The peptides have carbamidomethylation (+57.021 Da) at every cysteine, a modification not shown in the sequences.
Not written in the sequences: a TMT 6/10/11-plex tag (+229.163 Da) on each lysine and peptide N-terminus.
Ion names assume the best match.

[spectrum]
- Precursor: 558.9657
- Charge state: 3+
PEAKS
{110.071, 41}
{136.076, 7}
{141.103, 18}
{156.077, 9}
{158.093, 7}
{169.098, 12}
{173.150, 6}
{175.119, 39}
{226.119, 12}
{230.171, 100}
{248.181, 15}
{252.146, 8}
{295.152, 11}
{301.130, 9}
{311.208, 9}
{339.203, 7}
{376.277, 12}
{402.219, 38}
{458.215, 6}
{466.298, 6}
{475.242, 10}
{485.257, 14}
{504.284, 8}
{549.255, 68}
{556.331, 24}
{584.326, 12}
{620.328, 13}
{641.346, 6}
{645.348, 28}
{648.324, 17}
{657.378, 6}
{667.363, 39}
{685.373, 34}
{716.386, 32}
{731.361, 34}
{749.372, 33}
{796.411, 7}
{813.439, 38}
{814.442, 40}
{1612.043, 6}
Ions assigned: 175.12 = y1 +R, 475.24 = y3 +YH, 645.35 = y5 +GI, 716.39 = y6 +A, 813.44 = y7 +P, 402.22 = b2 +GD, 549.26 = b3 +M[Oxidation], 648.32 = b4 +V, 749.37 = b5 +T, 158.09 = y1-NH3, 295.15 = y2-NH3, 458.22 = y3-NH3, 796.41 = y7-NH3, 485.26 = b3-CH4SO, 584.33 = b4-CH4SO, 685.37 = b5-CH4SO, 731.36 = b5-H2O, 620.33 = a4, 141.10 = internal PA-CO, 169.10 = internal PA, 226.12 = internal PAG, 301.13 = internal YH, 339.20 = internal LPAG, 110.07 = imm. H, 136.08 = imm. Y, 230.17 = intact tag, 814.44 = y7 M+1
Candidates:
1. GDM[Oxidation]VTLPAGIYHR, secure, 99%
Chemical formula: C71[13C]4H120N19[15N]O21S; Calculated mass: 1673.8762 Da; Error: -0.6 ppm; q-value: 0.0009; Protein: Acireductone dioxygenase (ADI1, Q9BV57); Species: Homo sapiens; Measured neutral mass: 1673.875 Da; Order not fixed by the main ion series: G1-D2, G9-I10, Y11-H12

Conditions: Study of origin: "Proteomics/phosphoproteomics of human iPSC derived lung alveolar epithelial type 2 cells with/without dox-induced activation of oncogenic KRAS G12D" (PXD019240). Species: Homo sapiens. Sample details: strain: iPSC line with NKX2-1 GFP and SFTPC tdTomato reporters; material: iPSC-derived alveolar epithelial type 2 cells; genotype: doxycycline-inducible KRAS G12D in AAVS1; extract: whole proteome; tmt mix: doxycycline vs vehicle. Digestion of the proteins employed trypsin. The instrument used was Q Exactive HF-X. Where isotope peaks gave a fragment's charge, it was converted to its singly charged m/z.